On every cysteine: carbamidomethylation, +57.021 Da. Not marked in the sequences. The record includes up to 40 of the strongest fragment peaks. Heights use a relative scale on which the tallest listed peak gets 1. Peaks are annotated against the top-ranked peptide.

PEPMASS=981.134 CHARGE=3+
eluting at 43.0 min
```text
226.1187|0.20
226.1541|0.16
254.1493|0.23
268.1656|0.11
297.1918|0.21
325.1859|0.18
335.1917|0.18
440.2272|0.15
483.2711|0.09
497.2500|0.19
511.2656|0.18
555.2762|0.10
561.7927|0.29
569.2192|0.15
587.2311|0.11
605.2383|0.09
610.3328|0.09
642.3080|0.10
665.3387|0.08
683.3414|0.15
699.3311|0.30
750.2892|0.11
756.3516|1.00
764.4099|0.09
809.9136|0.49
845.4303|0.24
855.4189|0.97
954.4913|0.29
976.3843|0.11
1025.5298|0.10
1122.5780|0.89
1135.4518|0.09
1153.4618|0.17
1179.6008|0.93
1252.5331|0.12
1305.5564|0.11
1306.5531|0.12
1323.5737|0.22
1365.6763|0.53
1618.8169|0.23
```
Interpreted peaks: {"y8": 756.3516, "y9": 855.4189, "y13": 1179.6008, "y12": 1122.5780, "y14": 1365.6763, "y17++": 809.9136, "y7": 699.3311, "y10": 954.4913, "y12++": 561.7927, "y18++": 845.4303, "int. PGV": 254.1493, "y17": 1618.8169, "b13": 1323.5737, "int. APG": 226.1187, "int. PGVWG": 497.2500, "int. VAPG": 325.1859, "y3": 335.1917, "b11": 1153.4618, "y14++": 683.3414, "int. PGVW": 440.2272, "b13-H2O isotope": 1306.5531, "b12": 1252.5331, "b13-H2O": 1305.5564, "int. VAP": 268.1656, "b7-H2O": 750.2892, "b6-H2O": 587.2311, "y6": 642.3080, "y11": 1025.5298, "y5": 555.2762, "b6": 605.2383, "b11-H2O": 1135.4518}
Call: EDSTTAYNN(deam)GVVAPGVWGPAVVGGSGYSTK (prob. 0.80); alternatively EDSTTAYN(deam)NGVVAPGVWGPAVVGGSGYSTK (prob. 0.10)
Protein: Uncharacterized protein (NEZAVI_LOCUS13122, A0A9P0MRR1)

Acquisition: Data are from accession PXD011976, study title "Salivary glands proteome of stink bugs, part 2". Sample species: Nezara viridula. Experimental condition: material: salivary glands; sex and stage: mature female; extract: soluble protein extract, trypsin digest. Digest: trypsin. What were the spectra measured on? Q Exactive Plus.